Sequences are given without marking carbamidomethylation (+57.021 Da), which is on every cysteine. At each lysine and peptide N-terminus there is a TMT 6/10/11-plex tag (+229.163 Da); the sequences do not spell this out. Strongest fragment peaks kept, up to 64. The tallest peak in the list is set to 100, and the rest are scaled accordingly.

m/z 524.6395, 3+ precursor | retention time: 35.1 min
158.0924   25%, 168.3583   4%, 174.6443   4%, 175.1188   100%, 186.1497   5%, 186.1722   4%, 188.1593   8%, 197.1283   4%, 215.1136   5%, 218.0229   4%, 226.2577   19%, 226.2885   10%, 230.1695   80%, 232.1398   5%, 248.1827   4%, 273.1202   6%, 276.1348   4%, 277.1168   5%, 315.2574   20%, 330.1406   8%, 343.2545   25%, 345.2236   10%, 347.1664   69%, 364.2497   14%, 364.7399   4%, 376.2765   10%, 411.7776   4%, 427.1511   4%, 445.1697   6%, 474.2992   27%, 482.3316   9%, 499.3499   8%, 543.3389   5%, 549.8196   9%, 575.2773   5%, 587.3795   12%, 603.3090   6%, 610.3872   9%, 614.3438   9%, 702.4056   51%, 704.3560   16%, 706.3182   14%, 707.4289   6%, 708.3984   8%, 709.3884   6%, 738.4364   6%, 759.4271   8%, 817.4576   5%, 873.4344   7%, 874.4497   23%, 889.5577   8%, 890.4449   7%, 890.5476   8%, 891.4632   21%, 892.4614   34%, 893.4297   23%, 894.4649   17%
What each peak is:
m/z 175.12: y(1) +R
m/z 232.14: y(2) +G
m/z 345.22: y(3) +I
m/z 603.31: y(5) +EE
m/z 704.36: y(6) +T
m/z 499.35: b(2) +RI
m/z 549.82: b(7)^2+
m/z 614.34: b(8)^2+ +E
m/z 158.09: y(1)-17
m/z 215.11: y(2)-17
m/z 482.33: b(2)-17
m/z 610.39: b(3)-17
m/z 738.44: b(4)-17
m/z 230.17: intact tag
Best match: RIQQLTEEIGR
P(correct): 98%
Close rivals: n/a
Monoisotopic mass: 1570.8994 Da
Mass error: -1.7 ppm
Explained intensity: 35%
Cleavages seen: 7 of 10
Taxon: Homo sapiens
Residues the ladder does not order: R1-I2, Q3-L5

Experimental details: Sampled organism(s): Homo sapiens. The sample: strain: SaOS-2; material: osteosarcoma cells; tmt mix: MST4 overexpression and empty vector control, three replicates each. The protein sample was treated with trypsin for digestion. Instrument: Orbitrap Fusion; fragmentation: HCD.